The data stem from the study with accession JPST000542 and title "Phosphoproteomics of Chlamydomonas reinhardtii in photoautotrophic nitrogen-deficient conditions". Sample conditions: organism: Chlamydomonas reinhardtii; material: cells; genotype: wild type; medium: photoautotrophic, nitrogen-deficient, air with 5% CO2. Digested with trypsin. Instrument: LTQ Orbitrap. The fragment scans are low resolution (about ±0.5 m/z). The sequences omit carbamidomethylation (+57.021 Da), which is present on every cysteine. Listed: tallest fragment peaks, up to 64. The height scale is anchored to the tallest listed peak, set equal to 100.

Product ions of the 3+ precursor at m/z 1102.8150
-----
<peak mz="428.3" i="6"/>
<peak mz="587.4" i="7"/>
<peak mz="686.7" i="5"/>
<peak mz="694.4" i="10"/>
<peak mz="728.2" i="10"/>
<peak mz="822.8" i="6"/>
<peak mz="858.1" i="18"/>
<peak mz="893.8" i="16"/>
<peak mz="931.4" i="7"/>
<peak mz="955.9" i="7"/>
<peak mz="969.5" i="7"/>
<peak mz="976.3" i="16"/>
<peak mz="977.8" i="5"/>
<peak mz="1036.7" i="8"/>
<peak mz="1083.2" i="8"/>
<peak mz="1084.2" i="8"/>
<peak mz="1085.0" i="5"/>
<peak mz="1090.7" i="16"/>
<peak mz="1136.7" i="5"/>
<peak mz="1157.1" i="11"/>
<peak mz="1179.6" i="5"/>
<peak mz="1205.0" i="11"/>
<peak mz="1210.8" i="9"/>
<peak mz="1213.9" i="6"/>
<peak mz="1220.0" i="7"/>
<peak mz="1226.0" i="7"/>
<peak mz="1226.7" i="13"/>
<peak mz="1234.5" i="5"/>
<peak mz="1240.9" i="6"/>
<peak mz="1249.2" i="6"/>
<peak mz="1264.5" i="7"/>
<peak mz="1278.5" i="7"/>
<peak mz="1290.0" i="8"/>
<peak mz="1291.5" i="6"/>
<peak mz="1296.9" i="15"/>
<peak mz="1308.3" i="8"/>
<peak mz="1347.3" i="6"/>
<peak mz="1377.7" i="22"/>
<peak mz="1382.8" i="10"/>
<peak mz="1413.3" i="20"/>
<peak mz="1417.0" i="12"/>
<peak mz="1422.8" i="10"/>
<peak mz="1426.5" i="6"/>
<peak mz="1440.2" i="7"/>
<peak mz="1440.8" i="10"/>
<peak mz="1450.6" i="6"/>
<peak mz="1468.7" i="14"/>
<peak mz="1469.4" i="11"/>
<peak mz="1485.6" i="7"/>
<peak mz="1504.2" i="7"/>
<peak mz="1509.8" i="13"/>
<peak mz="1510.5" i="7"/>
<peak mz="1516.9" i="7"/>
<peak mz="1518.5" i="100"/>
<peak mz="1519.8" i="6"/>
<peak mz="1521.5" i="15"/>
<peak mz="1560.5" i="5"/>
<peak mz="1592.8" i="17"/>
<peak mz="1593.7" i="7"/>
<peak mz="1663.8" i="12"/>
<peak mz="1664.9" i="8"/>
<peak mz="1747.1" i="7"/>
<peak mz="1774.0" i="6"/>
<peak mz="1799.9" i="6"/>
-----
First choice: ENS[+79.9663]AAGGPTENGVDAAAAGM[+15.9949]DQLNLQNADGVPR
Confidence in the match: high
Close rivals: ENSAAGGPT[+79.9663]ENGVDAAAAGM[+15.9949]DQLNLQNADGVPR (very low)
Mods: phosphorylation on S3 and oxidation on M20
Formula: C129H209N42O56PS
Precursor mass error: -0.7 ppm
Explained intensity: 55%
Bond coverage: 16 of 32
Peaks accounted for, assuming the first:
| m/z | ion |
|---|---|
| 428.3 | y4 |
| 728.2 | y7 |
| 858.1 | y16²⁺ |
| 893.8 | y17²⁺ |
| 969.5 | y9 |
| 976.3 | b10-H2O |
| 1157.1 | y23²⁺ |
| 1179.6 | y11-NH3 |
| 1226.0 | b25²⁺ |
| 1264.5 | b13 |
| 1290.0 | b26²⁺ |
| 1347.3 | b27²⁺ |
| 1377.7 | y28²⁺ |
| 1382.8 | b28²⁺ |
| 1413.3 | y29²⁺ |
| 1422.8 | y13-NH3 |
| 1450.6 | b15 |
| 1468.7 | b30²⁺ |
| 1469.4 | b31-H3PO4²⁺ |
| 1518.5 | b31²⁺ |
| 1521.5 | b16 |
| 1592.8 | b17 |
| 1593.7 | b17 iso1 |
| 1663.8 | b18 |
| 1664.9 | b18 iso1 |